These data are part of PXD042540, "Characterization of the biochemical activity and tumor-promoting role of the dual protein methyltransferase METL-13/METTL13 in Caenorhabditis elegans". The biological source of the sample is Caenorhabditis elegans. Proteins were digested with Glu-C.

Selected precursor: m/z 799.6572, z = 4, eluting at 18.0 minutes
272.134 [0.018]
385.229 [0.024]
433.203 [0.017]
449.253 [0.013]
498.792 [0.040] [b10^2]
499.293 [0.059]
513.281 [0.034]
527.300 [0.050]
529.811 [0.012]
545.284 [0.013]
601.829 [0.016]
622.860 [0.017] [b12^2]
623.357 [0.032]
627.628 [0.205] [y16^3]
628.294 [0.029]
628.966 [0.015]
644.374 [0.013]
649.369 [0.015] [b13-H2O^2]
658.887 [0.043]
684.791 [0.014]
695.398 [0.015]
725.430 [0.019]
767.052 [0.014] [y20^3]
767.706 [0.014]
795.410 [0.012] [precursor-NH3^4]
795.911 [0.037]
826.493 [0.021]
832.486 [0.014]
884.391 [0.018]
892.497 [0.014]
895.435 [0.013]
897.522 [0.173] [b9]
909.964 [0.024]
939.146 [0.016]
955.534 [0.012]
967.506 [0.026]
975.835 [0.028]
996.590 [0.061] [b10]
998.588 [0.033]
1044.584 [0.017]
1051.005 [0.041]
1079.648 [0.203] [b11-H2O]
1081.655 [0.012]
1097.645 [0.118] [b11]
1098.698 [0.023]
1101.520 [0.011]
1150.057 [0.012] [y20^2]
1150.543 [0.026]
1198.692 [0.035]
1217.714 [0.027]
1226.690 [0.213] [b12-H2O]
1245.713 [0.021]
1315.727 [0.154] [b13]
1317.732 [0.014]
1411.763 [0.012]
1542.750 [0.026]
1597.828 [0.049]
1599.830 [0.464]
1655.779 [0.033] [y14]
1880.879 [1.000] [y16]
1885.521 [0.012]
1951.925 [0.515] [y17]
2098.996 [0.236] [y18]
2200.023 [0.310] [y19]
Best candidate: TGIIKPGMVVTFAPQNVTTEVKSVEM[Oxidation]HHE (possible)